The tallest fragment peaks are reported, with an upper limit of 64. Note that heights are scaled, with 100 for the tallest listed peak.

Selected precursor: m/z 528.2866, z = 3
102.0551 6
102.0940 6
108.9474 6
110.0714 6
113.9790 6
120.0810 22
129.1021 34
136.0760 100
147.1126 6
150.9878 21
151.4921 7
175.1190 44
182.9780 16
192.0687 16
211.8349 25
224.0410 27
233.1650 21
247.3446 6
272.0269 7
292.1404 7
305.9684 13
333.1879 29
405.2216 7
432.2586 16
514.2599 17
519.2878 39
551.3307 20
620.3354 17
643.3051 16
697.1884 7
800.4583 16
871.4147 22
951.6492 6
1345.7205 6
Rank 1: KLVGSSIDYTSVGTR - probable, 90%
Mods: none | Calculated monoisotopic mass: 1581.8362 Da | Bonds covered: 6 of 14 | Precursor neutral mass: 1581.838 Da
What each peak is: {"136.0760": "Imm-Y", "175.1190": "y1", "519.2878": "y5", "333.1879": "y3", "620.3354": "y6", "432.2586": "y4", "800.4583": "b8"}

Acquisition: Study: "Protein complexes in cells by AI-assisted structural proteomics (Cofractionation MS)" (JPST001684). Sample from Bacillus subtilis subsp. subtilis str. 168. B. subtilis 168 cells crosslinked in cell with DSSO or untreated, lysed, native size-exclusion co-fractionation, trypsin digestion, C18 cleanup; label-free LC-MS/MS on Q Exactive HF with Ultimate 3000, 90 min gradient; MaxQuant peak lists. The sample: strain: 168. Proteins were subjected to digestion with trypsin.